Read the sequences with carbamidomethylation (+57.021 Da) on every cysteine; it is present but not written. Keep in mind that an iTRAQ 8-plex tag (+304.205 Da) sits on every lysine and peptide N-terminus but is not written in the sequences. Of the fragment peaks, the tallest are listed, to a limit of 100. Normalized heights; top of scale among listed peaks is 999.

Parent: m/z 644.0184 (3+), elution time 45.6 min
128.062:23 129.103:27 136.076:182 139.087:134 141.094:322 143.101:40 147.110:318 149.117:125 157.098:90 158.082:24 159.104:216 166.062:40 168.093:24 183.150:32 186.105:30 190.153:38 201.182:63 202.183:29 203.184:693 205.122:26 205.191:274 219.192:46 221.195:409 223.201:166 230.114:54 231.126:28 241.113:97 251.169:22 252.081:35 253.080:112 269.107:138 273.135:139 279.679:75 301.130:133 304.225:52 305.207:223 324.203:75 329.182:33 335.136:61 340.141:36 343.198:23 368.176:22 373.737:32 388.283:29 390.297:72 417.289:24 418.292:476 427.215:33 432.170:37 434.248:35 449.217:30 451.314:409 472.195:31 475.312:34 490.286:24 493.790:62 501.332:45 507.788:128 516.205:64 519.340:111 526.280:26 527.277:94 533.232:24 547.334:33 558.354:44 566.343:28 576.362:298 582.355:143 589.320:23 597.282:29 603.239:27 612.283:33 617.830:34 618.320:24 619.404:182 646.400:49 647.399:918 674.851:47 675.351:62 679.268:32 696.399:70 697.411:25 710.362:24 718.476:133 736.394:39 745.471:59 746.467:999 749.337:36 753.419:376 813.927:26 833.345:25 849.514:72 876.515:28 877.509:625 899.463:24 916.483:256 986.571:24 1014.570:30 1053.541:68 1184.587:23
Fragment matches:
imm. Y: 136.076
internal TGA: 230.114
internal MH-CO: 241.113
internal MH: 269.107
internal HY-CO: 273.135
internal HY: 301.130
internal TGAV: 329.182
internal YGN: 335.136
internal VMH: 368.176
a1: 390.297
b1: 418.292
internal MHY: 432.170
y1: 451.314
internal HYGN: 472.195
b2-H2O: 501.332
b7^2+: 507.788
b2: 519.340
y6^2+: 527.277
b3-H2O: 558.354
b3: 576.362
y2: 582.355
b8^2+: 589.320
b9^2+: 617.830
a4: 619.404
b4: 647.399
b10^2+: 674.851
b10^2+ M+1: 675.351
y3: 696.399
a5: 718.476
y4-NH3: 736.394
b5: 746.467
y4: 753.419
a6: 849.514
b6: 877.509
y5-NH3: 899.463
y5: 916.483
a7: 986.571
b7: 1014.570
y6: 1053.541
y7: 1184.587
Peptide: LTGAVMHYGNMK, confident
PTMs: only the fixed ones
Calculated mass: 1929.0426 Da
Mass error: -4.8 ppm
Explained intensity: 59%
Cleavages seen: 11 of 11
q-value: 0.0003
Observed mass: 1929.033 Da
Order not shown by the fragments: none

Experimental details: The sample was sourced from Sus scrofa domesticus. Proteolysis: trypsin. Peptides were fragmented with HCD and the spectra were recorded on Orbitrap Fusion.